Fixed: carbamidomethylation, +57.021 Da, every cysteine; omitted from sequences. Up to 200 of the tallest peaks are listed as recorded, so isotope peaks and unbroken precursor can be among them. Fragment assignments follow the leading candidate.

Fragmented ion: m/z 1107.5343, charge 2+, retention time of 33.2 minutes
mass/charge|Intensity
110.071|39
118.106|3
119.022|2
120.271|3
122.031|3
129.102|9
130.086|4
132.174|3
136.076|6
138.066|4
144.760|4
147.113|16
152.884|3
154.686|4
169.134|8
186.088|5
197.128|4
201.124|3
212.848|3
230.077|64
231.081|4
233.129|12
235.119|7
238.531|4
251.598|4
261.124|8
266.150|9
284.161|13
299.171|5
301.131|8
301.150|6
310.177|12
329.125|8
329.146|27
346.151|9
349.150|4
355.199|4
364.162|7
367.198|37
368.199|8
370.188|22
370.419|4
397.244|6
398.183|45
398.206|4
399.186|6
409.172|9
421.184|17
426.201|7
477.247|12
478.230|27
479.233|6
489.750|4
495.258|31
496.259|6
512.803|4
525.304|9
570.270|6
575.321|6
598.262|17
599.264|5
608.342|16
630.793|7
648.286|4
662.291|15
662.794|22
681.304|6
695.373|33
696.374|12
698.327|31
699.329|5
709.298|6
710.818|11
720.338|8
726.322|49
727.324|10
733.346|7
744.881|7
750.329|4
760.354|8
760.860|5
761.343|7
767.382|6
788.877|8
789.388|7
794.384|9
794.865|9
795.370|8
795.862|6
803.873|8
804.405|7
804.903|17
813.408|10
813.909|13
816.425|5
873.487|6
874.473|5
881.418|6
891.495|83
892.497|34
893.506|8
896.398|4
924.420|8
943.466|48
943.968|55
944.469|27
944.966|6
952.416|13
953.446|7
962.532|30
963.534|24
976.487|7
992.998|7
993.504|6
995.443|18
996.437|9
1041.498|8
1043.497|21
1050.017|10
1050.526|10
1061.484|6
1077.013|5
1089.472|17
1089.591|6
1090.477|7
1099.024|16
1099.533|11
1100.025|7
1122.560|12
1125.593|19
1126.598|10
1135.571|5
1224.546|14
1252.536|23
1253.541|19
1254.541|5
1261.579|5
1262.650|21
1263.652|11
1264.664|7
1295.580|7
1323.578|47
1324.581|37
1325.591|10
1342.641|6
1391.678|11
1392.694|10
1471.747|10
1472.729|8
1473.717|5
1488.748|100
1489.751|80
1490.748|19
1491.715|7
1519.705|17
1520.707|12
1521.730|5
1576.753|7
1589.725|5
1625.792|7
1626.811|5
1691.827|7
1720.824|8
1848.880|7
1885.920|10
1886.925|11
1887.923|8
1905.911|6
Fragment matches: [(147.113, "y1+"), (310.177, "y2+"), (367.198, "y3+"), (495.258, "y4+"), (608.342, "y5+"), (695.373, "y6+"), (891.495, "y8+"), (962.532, "y9+"), (1125.593, "y10+"), (1262.650, "y11+"), (1488.748, "y13+"), (744.881, "y13++"), (813.408, "y14++"), (1885.920, "y16+"), (943.466, "y16++"), (992.998, "y17++"), (1050.017, "y18++"), (230.077, "b2+"), (329.146, "b3+"), (426.201, "b4+"), (726.322, "b6+"), (952.416, "b8+"), (1089.472, "b9+"), (1252.536, "b10+"), (1323.578, "b11+"), (662.291, "b11++"), (710.818, "b12++"), (1519.705, "b13+"), (760.354, "b13++"), (803.873, "b14++"), (129.102, "y1-H2O+"), (130.086, "y1-NH3+"), (477.247, "y4-H2O+"), (478.230, "y4-NH3+"), (873.487, "y8-H2O+"), (874.473, "y8-NH3+"), (804.405, "y14-H2O++"), (804.903, "y14-NH3++"), (409.172, "b4-NH3+"), (709.298, "b6-NH3+"), (794.865, "b14-H2O++"), (301.150, "a3+"), (398.206, "a4+"), (698.327, "a6+"), (924.420, "a8+"), (1061.484, "a9+"), (1224.546, "a10+"), (1295.580, "a11+"), (1099.024, "precursor-NH3++"), (169.134, "internal VP-CO"), (186.088, "internal QG"), (197.128, "internal VP"), (201.124, "internal SL"), (233.129, "internal PY-CO"), (235.119, "internal HP"), (261.124, "internal PY"), (266.150, "internal PVS-H2O"), (284.161, "internal PVS"), (299.171, "internal LQG"), (301.131, "internal YH"), (346.151, "internal HPE-H2O"), (349.150, "internal QGY"), (355.199, "internal APVS"), (364.162, "internal HPE"), (397.244, "internal PVSL"), (398.183, "internal PYH"), (525.304, "internal PVSLQ"), (598.262, "internal PEHYA"), (110.071, "immonium H"), (136.076, "immonium Y"), (231.081, "b2+ M+1"), (368.199, "y3+ M+1"), (399.186, "internal PYH M+1"), (479.233, "y4-NH3+ M+1"), (496.259, "y4+ M+1"), (599.264, "internal PEHYA M+1"), (662.794, "b11++ M+1"), (696.374, "y6+ M+1"), (699.329, "a6+ M+1"), (727.324, "b6+ M+1"), (760.860, "b13++ M+1"), (795.370, "b14-H2O++ M+1"), (813.909, "y14++ M+1"), (892.497, "y8+ M+1"), (893.506, "y8+ M+2"), (943.968, "y16++ M+1"), (944.469, "y16++ M+2"), (944.966, "y16++ M+3"), (963.534, "y9+ M+1"), (993.504, "y17++ M+1"), (1050.526, "y18++ M+1"), (1090.477, "b9+ M+1"), (1099.533, "precursor-NH3++ M+1"), (1126.598, "y10+ M+1"), (1253.541, "b10+ M+1"), (1254.541, "b10+ M+2"), (1263.652, "y11+ M+1"), (1264.664, "y11+ M+2"), (1324.581, "b11+ M+1"), (1325.591, "b11+ M+2"), (1489.751, "y13+ M+1"), (1490.748, "y13+ M+2"), (1520.707, "b13+ M+1"), (1886.925, "y16+ M+1"), (1887.923, "y16+ M+2")]
Proposed peptide: DNVPYHPEHYAPVSLQGYK
Conf.: secure, 99%
Next best: nothing close
Mods: none | Formula: C102H144N26O30 | Theoretical neutral mass: 2213.0542 Da | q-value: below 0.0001 | Observed mass: 2213.054 Da | Residues the ladder does not order: P7-E8

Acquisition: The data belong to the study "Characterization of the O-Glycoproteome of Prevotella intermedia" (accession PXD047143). Organism: Prevotella intermedia ATCC 25611 = DSM 20706. The sample: strain: ATCC 25611. Protein cleavage by trypsin. MS used: Orbitrap Fusion Lumos.